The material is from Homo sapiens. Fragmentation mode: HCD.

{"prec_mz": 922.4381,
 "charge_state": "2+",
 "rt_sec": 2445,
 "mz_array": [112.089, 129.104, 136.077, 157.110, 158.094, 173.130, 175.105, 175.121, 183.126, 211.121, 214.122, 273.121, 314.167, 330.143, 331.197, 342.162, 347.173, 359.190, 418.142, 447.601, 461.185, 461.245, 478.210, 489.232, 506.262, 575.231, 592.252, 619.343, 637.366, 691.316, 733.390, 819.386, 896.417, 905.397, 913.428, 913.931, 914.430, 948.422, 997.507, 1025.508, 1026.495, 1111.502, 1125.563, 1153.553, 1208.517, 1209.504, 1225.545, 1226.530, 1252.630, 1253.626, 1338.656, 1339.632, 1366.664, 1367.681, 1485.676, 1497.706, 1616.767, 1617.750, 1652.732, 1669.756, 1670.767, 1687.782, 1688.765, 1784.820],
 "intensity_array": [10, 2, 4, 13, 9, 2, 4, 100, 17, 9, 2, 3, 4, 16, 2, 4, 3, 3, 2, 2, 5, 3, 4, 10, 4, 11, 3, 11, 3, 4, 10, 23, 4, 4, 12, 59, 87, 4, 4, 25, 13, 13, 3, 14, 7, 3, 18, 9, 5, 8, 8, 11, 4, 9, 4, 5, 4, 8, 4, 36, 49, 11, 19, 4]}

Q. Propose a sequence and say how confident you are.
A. RAMFINYEQVNMGDR
Confidence: confident, 99%

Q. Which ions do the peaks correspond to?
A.
* 112.089 = immonium R-NH3
* 136.077 = immonium Y
* 157.110 = y1-H2O
* 158.094 = y1-NH3
* 175.121 = y1
* 211.121 = b2-NH3
* 214.122 = int(VN)
* 273.121 = y2-NH3
* 330.143 = y3-NH3
* 331.197 = a3
* 342.162 = b3-NH3
* 347.173 = y3
* 359.190 = b3
* 418.142 = int(NMGD)
* 461.185 = y4-NH3
* 478.210 = y4
* 489.232 = b4-NH3
* 506.262 = b4
* 575.231 = y5-NH3
* 592.252 = y5
* 619.343 = b5
* 691.316 = y6
* 733.390 = b6
* 819.386 = y7
* 913.428 = precursor-H2O^2
* 913.931 = precursor-NH3^2
* 914.430 = precursor-NH3^2 M+1
* 948.422 = y8
* 997.507 = a8
* 1025.508 = b8
* 1111.502 = y9
* 1125.563 = a9
* 1153.553 = b9
* 1208.517 = y10-NH3
* 1225.545 = y10
* 1252.630 = b10
* 1253.626 = b10 M+1
* 1366.664 = b11
* 1485.676 = y12
* 1497.706 = b12
* 1652.732 = b14-NH3
* 1669.756 = b14
* 1670.767 = y14-NH3
* 1687.782 = y14

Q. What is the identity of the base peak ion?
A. The peak at m/z 175.121 is the ion y1, which here means the last residue (R), charge 1+.